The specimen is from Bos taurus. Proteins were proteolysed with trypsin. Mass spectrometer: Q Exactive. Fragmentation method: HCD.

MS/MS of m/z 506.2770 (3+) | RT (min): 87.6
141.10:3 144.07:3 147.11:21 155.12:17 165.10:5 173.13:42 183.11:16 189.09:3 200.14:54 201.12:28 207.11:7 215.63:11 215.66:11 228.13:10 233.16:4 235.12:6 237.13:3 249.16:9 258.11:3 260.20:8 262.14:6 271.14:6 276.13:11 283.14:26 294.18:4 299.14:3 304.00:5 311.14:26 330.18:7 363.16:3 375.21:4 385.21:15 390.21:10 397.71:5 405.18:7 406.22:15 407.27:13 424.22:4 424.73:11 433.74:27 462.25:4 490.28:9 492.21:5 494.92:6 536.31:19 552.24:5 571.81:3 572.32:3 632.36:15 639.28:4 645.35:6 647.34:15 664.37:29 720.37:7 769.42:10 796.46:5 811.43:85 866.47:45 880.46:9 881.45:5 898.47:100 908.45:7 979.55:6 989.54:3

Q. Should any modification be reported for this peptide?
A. No reportable modification.

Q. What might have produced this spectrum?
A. NLFYLPHGLSIDK
How sure: almost certain, 99%
Close rivals: none

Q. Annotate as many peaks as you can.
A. 147.11 y1 | 262.14 y2 | 462.25 y4 | 632.36 y6 | 769.42 y7 | 385.21 y7++ | 866.47 y8 | 433.74 y8++ | 979.55 y9 | 490.28 y9++ | 645.35 y11++ | 228.13 b2 | 375.21 b3 | 424.73 y8-H2O++ | 200.14 a2 | 424.22 internal LFY

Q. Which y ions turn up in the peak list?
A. y1, y2, y4, y6, y7, y8, y9 and y11.

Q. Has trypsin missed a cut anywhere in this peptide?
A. None.

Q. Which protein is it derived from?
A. Peptidyl-glycine alpha-amidating monooxygenase (PAM, P10731), residues 576 to 588.

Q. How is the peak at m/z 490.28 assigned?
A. m/z 490.28 is due to y9++, that is, the last 9 residues (LPHGLSIDK), charge 2+.